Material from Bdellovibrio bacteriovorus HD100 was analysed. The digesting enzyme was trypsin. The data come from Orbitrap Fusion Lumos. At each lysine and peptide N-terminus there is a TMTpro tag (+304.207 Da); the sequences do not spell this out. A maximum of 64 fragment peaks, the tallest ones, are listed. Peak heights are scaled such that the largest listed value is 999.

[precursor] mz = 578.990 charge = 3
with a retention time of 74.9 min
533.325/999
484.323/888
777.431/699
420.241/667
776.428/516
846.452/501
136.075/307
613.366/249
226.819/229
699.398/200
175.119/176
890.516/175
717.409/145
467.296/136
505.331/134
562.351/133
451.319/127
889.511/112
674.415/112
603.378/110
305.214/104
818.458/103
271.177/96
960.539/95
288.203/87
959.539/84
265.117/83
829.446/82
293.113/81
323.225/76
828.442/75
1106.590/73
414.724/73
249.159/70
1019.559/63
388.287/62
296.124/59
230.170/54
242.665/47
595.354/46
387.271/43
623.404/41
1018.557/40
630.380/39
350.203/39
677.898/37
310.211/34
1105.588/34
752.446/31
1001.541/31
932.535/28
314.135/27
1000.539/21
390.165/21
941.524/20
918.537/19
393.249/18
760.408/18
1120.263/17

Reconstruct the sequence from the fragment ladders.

The precursor at m/z 578.990, charge 3+, has a neutral mass of 1733.948 Da.

The y ladder begins at 19.018 (water plus a proton) and is read from the C-terminus:
y1 175.119: +156.101 = R
y2 288.203: +113.084 = L/I
y3 387.271: +99.068 = V
y4 484.323: +97.052 = P
y5 613.366: +129.043 = E
y6 776.428: +163.062 = Y
y7 889.511: +113.083 = L/I
y8 1018.557: +129.046 = E
y9 1105.588: +87.031 = S
Remainder from the last y ion to MH+: 629.37 = an unassigned stretch

b fragments, read from the N-terminus, starting with one proton (1.007):
b1 420.241: +419.234 = D with the terminal +304.21
b2 533.325: +113.084 = L/I
b3 630.380: +97.055 = P
b4 717.409: +87.029 = S
b5 846.452: +129.043 = E
b6 959.539: +113.087 = L/I

Match: DLPSEIYEPVIR, calculated mass 1733.952 Da. The ladders do not distinguish L from I.

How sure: confident, 99%
Fragment assignments:
  533.325 b2
  484.323 y4
  420.241 b1
  776.428 y6
  846.452 b5
  136.075 imm(Y)
  613.366 y5
  699.398 b4-H2O
  175.119 y1
  717.409 b4
  467.296 y4-NH3
  505.331 a2
  889.511 y7
  305.214 whole tag
  818.458 a5
  271.177 y2-NH3
  960.539 b6 isotope
  288.203 y2
  959.539 b6
  265.117 internal-YE-CO
  293.113 internal-YE
  828.442 b5-H2O
  296.124 internal-PSE-H2O
  242.665 y4^2+
  595.354 y5-H2O
  387.271 y3
  1018.557 y8
  630.380 b3
  310.211 internal-PVI
  1105.588 y9
  314.135 internal-PSE
  1000.539 y8-H2O
  390.165 internal-YEP
  941.524 b6-H2O